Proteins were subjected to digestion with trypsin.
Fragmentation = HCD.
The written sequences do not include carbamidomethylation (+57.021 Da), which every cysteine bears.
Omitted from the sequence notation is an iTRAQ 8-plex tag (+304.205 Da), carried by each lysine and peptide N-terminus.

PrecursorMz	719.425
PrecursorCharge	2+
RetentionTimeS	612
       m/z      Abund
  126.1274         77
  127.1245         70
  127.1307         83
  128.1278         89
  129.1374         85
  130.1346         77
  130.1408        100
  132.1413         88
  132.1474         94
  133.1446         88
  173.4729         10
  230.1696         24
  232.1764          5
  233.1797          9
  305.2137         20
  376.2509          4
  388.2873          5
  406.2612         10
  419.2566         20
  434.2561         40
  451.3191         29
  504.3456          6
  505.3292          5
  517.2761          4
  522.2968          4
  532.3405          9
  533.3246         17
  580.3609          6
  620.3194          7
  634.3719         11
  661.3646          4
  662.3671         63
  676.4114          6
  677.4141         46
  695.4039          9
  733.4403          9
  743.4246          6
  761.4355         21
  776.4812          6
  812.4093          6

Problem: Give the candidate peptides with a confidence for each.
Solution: EVEVPEK
Conf.: high
Runners-up: -

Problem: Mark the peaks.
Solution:
y(1)+: 451.3191
y(2)+: 580.3609
y(3)+: 677.4141
y(4)+: 776.4812
b(1)+: 434.2561
b(2)+: 533.3246
b(3)+: 662.3671
b(4)+: 761.4355
b(4)-H2O+: 743.4246
a(1)+: 406.2612
a(2)+: 505.3292
a(3)+: 634.3719
a(4)+: 733.4403
intact tag: 305.2137

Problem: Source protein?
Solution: ATP-dependent RNA helicase DBP3 (DBP3, P20447), residues 54 to 60.